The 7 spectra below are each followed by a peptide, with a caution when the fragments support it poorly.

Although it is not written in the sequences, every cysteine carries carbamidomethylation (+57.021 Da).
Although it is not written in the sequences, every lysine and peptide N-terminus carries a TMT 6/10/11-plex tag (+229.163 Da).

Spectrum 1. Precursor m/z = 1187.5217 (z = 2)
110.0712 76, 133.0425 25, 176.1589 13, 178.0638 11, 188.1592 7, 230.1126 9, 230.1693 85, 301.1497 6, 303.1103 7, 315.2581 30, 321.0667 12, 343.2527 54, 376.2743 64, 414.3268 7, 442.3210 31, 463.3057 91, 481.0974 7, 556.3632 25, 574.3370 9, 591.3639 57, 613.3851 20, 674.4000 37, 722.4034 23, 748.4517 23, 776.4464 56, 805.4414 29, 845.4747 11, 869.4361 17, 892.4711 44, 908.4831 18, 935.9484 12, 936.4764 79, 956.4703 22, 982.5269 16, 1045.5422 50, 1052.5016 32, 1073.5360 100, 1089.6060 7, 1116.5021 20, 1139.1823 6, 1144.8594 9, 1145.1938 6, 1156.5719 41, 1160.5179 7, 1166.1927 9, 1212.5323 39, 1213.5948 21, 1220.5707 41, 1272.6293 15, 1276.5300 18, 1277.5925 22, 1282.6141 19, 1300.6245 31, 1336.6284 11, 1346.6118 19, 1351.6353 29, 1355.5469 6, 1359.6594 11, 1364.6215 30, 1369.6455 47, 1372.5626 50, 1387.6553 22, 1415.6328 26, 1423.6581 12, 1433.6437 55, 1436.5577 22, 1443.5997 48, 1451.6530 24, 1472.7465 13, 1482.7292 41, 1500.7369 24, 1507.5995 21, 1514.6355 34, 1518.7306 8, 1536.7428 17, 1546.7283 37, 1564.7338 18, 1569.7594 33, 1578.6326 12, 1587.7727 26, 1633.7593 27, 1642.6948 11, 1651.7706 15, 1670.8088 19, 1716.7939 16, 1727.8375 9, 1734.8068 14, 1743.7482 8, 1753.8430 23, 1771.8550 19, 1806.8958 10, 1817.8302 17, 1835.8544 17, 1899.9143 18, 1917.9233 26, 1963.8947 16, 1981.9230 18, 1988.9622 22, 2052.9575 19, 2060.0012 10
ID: no peptide assigned

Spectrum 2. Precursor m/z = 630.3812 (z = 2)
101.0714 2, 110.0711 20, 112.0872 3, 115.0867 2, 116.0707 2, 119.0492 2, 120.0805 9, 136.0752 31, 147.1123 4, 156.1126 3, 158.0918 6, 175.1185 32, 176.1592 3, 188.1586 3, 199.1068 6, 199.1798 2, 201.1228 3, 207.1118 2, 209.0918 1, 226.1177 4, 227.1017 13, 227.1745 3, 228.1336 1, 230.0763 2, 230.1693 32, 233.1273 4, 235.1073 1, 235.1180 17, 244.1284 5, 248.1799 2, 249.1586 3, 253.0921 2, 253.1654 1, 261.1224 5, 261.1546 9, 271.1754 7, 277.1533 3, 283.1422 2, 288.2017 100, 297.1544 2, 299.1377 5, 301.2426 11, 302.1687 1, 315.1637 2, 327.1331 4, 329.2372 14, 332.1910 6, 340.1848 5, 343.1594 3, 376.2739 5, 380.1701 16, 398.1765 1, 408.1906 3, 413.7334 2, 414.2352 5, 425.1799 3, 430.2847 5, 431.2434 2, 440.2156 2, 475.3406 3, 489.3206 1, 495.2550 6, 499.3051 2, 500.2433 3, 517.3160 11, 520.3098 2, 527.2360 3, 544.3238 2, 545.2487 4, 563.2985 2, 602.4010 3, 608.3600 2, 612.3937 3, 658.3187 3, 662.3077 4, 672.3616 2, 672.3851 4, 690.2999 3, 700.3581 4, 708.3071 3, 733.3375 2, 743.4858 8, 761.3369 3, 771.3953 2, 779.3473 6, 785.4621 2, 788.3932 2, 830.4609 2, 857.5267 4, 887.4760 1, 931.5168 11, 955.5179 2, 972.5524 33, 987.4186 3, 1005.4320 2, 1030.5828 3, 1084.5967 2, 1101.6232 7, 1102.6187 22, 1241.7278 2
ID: VTSLINDLR (confidence 0.90)
Matched peaks:
* 112.0872 = immonium R-NH3
* 158.0918 = y1-NH3+
* 175.1185 = y1+
* 199.1798 = int LI-CO
* 201.1228 = int SL
* 227.1745 = int LI
* 228.1336 = int IN
* 230.0763 = int ND
* 230.1693 = intact tag
* 271.1754 = y2-NH3+
* 288.2017 = y2+
* 301.2426 = a1+
* 302.1687 = int TSL
* 329.2372 = b1+
* 343.1594 = int IND
* 430.2847 = b2+
* 489.3206 = a3+
* 499.3051 = b3-H2O+
* 500.2433 = y4-NH3+
* 517.3160 = b3+
* 612.3937 = b4-H2O+
* 743.4858 = b5+
* 857.5267 = b6+
* 931.5168 = y8+
* 955.5179 = b7-NH3+
* 972.5524 = b7+

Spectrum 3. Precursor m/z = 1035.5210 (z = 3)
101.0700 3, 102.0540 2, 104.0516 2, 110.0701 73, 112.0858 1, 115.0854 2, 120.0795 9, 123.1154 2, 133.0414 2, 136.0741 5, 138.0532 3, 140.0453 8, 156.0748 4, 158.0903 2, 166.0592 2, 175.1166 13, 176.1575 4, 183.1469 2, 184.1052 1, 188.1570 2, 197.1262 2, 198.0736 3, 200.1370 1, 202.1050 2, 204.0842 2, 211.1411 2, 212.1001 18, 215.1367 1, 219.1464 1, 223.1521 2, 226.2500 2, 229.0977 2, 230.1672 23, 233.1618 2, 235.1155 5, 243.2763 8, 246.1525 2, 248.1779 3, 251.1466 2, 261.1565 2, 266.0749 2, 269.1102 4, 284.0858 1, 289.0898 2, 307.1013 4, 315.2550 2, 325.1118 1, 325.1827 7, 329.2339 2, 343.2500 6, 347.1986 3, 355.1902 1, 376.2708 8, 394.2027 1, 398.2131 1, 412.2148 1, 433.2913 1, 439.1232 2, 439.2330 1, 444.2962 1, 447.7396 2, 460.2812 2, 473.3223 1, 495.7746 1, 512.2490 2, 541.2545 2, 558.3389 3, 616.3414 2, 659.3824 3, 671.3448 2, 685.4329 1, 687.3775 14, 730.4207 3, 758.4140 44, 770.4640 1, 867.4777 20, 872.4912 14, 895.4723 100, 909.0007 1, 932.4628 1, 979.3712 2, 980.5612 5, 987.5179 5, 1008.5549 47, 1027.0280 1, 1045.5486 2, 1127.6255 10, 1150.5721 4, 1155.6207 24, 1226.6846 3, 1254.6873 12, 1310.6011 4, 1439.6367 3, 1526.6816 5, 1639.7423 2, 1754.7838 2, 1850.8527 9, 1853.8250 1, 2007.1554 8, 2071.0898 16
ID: ITNEAHLFVPNLSECYDLAPMITAR (confidence 0.99)
Matched peaks:
* 102.0540 = immonium E
* 104.0516 = immonium M
* 110.0701 = immonium H
* 112.0858 = immonium R-NH3
* 120.0795 = immonium F
* 133.0414 = immonium C(cam)
* 136.0741 = immonium Y
* 158.0903 = y1-NH3+
* 175.1166 = y1+
* 184.1052 = int PN-CO
* 197.1262 = int VP
* 212.1001 = int PN
* 215.1367 = int IT
* 223.1521 = int HL-CO
* 229.0977 = int PM
* 230.1672 = intact tag
* 233.1618 = int LF-CO
* 246.1525 = y2+
* 251.1466 = int HL
* 261.1565 = int LF
* 315.2550 = a1+
* 325.1827 = int PNL
* 343.2500 = b1+
* 347.1986 = y3+
* 398.2131 = int HLF
* 412.2148 = int PNLS
* 439.1232 = int CYD
* 439.2330 = b6-H2O++
* 444.2962 = b2+
* 460.2812 = y4+
* 495.7746 = b7-H2O++
* 541.2545 = int PNLSE
* 558.3389 = b3+
* 659.3824 = a4+
* 671.3448 = y6-NH3+
* 687.3775 = b4+
* 730.4207 = a5+
* 758.4140 = b5+
* 867.4777 = a6+
* 872.4912 = y8+
* 895.4723 = b6+
* 980.5612 = a7+
* 987.5179 = y9+
* 1008.5549 = b7+
* 1127.6255 = a8+
* 1150.5721 = y10+
* 1155.6207 = b8+
* 1254.6873 = b9+
* 1310.6011 = y11+
* 1439.6367 = y12+
* 1526.6816 = y13+
* 1850.8527 = y16+

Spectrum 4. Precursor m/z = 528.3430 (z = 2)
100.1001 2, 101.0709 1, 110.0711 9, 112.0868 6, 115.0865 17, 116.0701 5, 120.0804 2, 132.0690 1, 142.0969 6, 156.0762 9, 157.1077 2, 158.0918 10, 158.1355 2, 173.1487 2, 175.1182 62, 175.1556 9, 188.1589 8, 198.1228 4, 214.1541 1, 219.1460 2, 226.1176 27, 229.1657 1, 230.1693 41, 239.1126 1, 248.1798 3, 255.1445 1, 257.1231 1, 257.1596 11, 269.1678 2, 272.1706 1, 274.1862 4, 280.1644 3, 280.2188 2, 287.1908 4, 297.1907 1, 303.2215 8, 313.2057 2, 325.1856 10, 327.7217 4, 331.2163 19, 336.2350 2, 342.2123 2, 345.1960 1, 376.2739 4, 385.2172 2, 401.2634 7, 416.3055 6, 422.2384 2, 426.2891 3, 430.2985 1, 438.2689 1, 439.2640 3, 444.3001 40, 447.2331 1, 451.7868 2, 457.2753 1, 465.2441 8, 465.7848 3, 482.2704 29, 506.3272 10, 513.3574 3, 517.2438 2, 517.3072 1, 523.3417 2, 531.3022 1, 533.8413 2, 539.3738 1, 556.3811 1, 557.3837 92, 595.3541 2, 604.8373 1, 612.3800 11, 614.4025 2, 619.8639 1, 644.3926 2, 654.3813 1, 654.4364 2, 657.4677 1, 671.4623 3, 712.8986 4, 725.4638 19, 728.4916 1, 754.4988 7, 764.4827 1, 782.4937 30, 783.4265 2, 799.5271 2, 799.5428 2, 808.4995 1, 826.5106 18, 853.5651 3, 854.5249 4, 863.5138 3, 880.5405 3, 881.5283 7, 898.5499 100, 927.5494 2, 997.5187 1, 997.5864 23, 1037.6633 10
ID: TLLPQVR (confidence 0.85)
Matched peaks:
* 101.0709 = immonium Q
* 112.0868 = immonium R-NH3
* 157.1077 = y1-H2O+
* 158.0918 = y1-NH3+
* 175.1182 = y1+
* 198.1228 = int PQ-CO
* 226.1176 = int PQ
* 230.1693 = intact tag
* 257.1596 = y2-NH3+
* 274.1862 = y2+
* 303.2215 = a1+
* 325.1856 = int PQV
* 331.2163 = b1+
* 385.2172 = y3-NH3+
* 416.3055 = a2+
* 426.2891 = b2-H2O+
* 438.2689 = int LPQV
* 444.3001 = b2+
* 482.2704 = y4-NH3+
* 539.3738 = b3-H2O+
* 557.3837 = b3+
* 595.3541 = y5-NH3+
* 612.3800 = y5+
* 654.4364 = b4+
* 725.4638 = y6+
* 754.4988 = a5+
* 764.4827 = b5-H2O+
* 782.4937 = b5+

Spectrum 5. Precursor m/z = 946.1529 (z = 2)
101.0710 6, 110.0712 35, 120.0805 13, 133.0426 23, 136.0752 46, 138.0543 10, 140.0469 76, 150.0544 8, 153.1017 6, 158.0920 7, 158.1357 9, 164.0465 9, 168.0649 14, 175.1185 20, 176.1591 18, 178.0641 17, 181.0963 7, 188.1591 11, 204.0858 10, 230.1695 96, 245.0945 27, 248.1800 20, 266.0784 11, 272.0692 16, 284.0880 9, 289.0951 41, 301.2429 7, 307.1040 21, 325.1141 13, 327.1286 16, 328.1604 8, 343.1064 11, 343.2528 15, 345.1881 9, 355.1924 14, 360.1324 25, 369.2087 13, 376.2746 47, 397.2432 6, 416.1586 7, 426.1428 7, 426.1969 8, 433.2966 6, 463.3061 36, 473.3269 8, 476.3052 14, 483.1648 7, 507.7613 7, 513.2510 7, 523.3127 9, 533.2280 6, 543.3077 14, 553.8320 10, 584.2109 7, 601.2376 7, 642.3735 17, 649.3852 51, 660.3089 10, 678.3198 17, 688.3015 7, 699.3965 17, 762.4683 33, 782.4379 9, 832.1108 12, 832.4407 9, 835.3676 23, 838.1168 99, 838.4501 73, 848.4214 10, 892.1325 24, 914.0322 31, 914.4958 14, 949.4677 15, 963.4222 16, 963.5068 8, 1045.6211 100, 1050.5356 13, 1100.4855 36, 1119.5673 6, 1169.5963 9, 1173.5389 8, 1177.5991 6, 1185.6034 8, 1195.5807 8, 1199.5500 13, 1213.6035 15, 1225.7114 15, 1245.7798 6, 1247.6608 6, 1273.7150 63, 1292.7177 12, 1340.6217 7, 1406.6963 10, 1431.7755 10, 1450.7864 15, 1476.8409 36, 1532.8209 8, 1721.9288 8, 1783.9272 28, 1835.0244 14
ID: no confident match

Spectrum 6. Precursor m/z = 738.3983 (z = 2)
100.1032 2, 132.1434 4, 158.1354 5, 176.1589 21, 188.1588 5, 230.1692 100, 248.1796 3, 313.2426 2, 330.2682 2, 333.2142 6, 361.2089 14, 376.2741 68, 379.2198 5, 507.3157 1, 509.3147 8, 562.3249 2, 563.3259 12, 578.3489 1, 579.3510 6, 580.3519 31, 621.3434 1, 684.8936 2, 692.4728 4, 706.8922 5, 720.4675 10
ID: not identified

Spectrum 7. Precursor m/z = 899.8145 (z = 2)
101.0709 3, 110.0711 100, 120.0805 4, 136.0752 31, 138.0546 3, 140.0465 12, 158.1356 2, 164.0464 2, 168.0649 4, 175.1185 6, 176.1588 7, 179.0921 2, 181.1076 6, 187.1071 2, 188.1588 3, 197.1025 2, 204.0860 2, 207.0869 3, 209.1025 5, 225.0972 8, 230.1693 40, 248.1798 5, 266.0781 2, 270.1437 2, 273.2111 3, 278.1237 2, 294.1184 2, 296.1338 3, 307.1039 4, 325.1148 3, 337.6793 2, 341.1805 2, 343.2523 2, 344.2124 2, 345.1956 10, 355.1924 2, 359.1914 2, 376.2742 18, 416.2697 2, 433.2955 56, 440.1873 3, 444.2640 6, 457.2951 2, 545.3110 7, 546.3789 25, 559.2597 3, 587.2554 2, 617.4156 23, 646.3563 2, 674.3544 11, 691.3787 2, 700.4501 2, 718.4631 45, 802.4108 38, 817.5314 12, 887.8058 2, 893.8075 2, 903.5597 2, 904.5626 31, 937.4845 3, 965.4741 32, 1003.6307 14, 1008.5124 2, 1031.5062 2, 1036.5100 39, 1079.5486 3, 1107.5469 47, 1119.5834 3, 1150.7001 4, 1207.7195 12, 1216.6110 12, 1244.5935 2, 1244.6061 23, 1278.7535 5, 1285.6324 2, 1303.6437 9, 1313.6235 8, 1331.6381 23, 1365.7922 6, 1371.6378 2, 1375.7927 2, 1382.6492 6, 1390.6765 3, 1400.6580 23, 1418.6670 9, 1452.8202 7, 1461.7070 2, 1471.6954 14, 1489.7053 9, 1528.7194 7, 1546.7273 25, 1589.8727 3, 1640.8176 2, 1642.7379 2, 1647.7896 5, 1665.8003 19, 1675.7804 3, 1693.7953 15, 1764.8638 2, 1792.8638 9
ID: not identified

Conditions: The analysed material came from Nematostella vectensis. Protease: trypsin. The instrument used was Q Exactive.